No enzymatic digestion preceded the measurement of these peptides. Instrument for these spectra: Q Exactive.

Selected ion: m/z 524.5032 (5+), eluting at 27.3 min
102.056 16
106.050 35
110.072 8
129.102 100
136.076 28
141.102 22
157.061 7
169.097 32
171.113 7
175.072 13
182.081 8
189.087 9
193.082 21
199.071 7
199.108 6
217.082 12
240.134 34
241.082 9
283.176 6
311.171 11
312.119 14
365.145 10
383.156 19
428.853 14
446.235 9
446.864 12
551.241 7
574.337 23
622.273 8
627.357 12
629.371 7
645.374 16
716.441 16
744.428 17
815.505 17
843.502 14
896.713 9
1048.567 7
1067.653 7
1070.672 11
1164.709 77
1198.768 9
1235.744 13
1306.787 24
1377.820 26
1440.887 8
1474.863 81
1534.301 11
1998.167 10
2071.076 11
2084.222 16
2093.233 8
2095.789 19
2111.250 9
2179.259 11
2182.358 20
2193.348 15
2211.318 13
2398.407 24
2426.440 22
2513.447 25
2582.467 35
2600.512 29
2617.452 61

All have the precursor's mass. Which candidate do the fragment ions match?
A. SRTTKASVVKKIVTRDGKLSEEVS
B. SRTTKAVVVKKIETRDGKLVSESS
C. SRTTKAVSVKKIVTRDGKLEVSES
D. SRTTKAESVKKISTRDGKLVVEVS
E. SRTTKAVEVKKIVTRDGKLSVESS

Choice B (SRTTKAVVVKKIETRDGKLVSESS). Series b and y, matched ions: 5 for A, 14 for B, 6 for C, 5 for D and 11 for E.

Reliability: almost certain, 99%
Fragment assignments:
106.050	y1 +S
193.082	y2 +S
446.235	b4
574.337	b5 +K
645.374	b6 +A
744.428	b7 +V
843.502	b8 +V
1070.672	b10 +VK
1198.768	b11 +K
1440.887	b13 +IE
1998.167	b18
2111.250	b19 +L
2426.440	b22 +VSE
2513.447	b23 +S
175.072	y2-H2O
627.357	b6-H2O
2093.233	b19-H2O
2193.348	b20-NH3
716.441	a7
2398.407	a22
102.056	E immonium